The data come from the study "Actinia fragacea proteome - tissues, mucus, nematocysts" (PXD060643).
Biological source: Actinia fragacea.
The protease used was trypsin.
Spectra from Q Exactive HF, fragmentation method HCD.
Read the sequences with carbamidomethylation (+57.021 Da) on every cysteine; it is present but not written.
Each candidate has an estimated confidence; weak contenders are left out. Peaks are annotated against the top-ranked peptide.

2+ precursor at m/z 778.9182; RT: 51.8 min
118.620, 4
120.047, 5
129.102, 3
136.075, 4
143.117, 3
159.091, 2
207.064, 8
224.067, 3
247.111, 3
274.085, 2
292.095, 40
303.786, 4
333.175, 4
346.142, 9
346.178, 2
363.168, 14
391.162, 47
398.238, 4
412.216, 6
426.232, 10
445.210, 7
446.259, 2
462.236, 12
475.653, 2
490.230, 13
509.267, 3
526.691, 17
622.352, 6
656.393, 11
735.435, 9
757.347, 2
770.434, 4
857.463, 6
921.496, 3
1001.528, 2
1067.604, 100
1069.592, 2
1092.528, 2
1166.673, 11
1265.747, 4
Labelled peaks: 333.175 y_3 +GEK, 446.259 y_4 +I, 656.393 y_6 +PL, 770.434 y_7 +N, 857.463 y_8 +S, 1067.604 y_10 +PI, 1166.673 y_11 +V, 1265.747 y_12 +V, 292.095 b_3 +SGM(+15.99), 391.162 b_4 +V, 490.230 b_5 +V, 129.102 y_1-H2O, 274.085 b_3-H2O, 426.232 b_5-CH4SO, 363.168 a_4, 462.236 a_5, 247.111 M(+15.99)V internal, 346.178 M(+15.99)VV internal, 412.216 PISN internal, 509.267 PISNP internal, 622.352 PISNPL internal
Candidate: SGM(+15.99)VVPISNPLIGEK
Estimated confidence: 0.99
Modified residues: oxidation on M3
Calculated monoisotopic mass: 1555.8280 Da
Intensity explained: 77%
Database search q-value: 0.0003